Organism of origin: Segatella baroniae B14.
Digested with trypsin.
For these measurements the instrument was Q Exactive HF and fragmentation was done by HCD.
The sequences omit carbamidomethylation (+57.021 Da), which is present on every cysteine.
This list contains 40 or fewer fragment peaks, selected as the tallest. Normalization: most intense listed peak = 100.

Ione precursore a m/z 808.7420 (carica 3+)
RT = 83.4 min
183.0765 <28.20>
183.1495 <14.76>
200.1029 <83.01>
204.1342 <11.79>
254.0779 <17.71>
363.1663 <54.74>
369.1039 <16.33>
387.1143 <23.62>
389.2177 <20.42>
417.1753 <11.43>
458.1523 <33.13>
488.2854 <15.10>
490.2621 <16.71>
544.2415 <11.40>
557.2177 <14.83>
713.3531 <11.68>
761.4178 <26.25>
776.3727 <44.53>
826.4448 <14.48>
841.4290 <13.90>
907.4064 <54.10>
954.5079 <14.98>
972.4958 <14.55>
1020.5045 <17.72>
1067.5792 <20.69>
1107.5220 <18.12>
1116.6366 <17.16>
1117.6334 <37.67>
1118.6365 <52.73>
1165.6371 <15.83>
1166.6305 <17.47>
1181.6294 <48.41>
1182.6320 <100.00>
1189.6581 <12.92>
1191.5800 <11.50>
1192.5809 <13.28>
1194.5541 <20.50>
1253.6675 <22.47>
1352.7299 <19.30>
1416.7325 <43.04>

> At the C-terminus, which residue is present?
K, lysine.

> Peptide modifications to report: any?
No, none to report.

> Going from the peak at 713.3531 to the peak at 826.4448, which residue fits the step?
The observed gap, 113.0917, agrees with the residue mass of leucine or isoleucine (L/I), 113.0841.

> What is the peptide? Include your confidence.
GQTGQQLLLGAYSSLMCQVNAGK
Assignment confidence: fairly high, 90%

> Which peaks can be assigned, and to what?
y2 (204.13), y4 (389.22), y5 (488.29), b7 (713.35), y7 (776.37), b8 (826.44), y8 (907.41), y9 (1020.50), b11 (1067.58), y10 (1107.52), y11 (1194.55)

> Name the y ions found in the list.
y2, y4, y5, y7, y8, y9, y10 and y11.

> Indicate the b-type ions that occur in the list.
b7, b8 and b11.

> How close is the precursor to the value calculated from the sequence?
Taking 808.7385 as the calculated m/z, the error equals +4.3 ppm.

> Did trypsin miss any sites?
No, none.